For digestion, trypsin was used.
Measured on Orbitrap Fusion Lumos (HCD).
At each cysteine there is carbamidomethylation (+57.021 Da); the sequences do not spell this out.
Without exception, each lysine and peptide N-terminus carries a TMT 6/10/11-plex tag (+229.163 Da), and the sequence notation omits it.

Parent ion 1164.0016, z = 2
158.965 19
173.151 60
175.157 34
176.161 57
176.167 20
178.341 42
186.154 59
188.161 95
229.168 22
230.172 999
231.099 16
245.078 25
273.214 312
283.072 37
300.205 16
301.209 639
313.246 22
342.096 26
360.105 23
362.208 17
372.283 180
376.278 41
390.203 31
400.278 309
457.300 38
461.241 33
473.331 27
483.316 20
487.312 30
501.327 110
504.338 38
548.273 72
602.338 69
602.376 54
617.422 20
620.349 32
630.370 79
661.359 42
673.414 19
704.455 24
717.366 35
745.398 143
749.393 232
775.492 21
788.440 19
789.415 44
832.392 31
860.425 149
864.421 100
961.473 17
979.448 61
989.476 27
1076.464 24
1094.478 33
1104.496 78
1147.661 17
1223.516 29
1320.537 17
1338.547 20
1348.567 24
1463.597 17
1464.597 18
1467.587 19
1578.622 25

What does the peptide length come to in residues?
It contains 16 residues.

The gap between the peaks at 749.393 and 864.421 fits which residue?
Between the peaks lies a gap of 115.028, matching aspartate (D), for which the residue mass is 115.027.

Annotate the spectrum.
749.393 -> y(4), 864.421 -> y(5), 979.448 -> y(6), 1094.478 -> y(7), 1223.516 -> y(8), 1338.547 -> y(9), 1467.587 -> y(10), 301.209 -> b(1), 400.278 -> b(2), 501.327 -> b(3), 630.370 -> b(4), 745.398 -> b(5), 860.425 -> b(6), 989.476 -> b(7), 1104.496 -> b(8), 1348.567 -> b(10), 1463.597 -> b(11), 1578.622 -> b(12), 245.078 -> y(2)-H2O, 1076.464 -> y(7)-H2O, 1320.537 -> y(9)-H2O, 483.316 -> b(3)-H2O, 273.214 -> a(1), 372.283 -> a(2), 473.331 -> a(3), 602.376 -> a(4), 961.473 -> a(7), 231.099 -> int. TE, 342.096 -> int. EDD-H2O, 360.105 -> int. EDD, 487.312 -> int. KE, 602.338 -> int. DKE, 717.366 -> int. DDKE, 230.172 -> whole tag, 1464.597 -> b(11)+i

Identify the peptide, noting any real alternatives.
AVTEDDEDEDDDKEDE, probability 99%

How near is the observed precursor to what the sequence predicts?
Error in ppm: +1.1 (calculated m/z 1164.0004).

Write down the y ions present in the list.
y4, y5, y6, y7, y8, y9 and y10.